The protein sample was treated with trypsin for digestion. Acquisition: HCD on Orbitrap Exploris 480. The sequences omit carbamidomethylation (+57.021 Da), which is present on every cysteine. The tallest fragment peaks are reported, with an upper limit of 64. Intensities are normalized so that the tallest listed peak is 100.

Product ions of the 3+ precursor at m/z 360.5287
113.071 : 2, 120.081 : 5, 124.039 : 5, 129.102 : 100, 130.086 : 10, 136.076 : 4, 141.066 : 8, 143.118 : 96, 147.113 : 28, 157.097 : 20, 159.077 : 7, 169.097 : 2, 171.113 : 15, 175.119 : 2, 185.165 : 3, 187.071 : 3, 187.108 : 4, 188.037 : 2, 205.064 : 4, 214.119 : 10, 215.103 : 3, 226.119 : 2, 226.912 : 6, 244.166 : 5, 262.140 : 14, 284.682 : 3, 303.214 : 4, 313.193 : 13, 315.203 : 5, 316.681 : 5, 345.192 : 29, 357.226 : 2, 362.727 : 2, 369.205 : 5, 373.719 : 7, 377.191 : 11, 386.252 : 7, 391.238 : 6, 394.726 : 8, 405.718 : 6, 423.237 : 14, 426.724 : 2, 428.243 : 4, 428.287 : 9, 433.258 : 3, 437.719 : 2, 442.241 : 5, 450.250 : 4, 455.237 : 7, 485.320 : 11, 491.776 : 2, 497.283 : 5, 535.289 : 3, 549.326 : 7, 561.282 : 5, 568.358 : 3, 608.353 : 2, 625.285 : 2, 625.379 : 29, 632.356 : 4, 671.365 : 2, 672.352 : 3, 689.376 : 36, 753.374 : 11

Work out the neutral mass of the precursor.
1078.564 Da, the result of (m/z minus 1.00728) times 3.

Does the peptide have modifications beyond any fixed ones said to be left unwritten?
Yes, list oxidation on M6 and oxidation on M8.

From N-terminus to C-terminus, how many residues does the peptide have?
The peptide is 10 residues long.

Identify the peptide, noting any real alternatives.
AVGVGM(ox)VM(ox)RK (confident, 99%)

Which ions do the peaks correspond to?
129.10 = y(1)-H2O; 130.09 = y(1)-NH3; 143.12 = a(2); 147.11 = y(1); 171.11 = b(2); 214.12 = internal-GVG; 303.21 = y(2); 345.19 = y(6)-CH4SO++; 377.19 = y(6)++; 386.25 = y(3)-CH4SO; 394.73 = y(7)-CH4SO++; 423.24 = y(8)-CH4SO++; 426.72 = y(7)++; 450.25 = y(3); 455.24 = y(8)++; 485.32 = y(4)-CH4SO; 632.36 = y(5)-CH4SO; 689.38 = y(6)-CH4SO; 753.37 = y(6)